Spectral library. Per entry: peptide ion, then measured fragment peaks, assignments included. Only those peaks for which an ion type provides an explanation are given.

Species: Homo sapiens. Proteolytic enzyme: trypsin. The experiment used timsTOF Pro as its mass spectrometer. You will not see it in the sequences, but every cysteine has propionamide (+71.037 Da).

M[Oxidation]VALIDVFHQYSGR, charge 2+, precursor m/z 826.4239
> 247.111, 143 <b2>
> 318.151, 828 <b3>
> 367.233, 96 <b4-CH4SO>
> 431.233, 513 <b4>
> 482.239, 147 <y4>
> 610.297, 489 <y5>
> 659.344, 287 <b6>
> 667.849, 162 <y11++>
> 702.349, 82 <b12-NH3++>
> 703.367, 545 <y12++>
> 747.353, 521 <y6>
> 752.906, 88 <y13++>
> 794.417, 1000 <parent-CH4SO++>
> 894.423, 660 <y7>
> 976.480, 76 <y8-NH3>
> 993.487, 248 <y8>
> 1042.541, 73 <b9>
> 1108.517, 760 <y9>
> 1221.603, 503 <y10>
> 1334.678, 296 <y11>
> 1405.709, 207 <y12>
Confidence: 0.99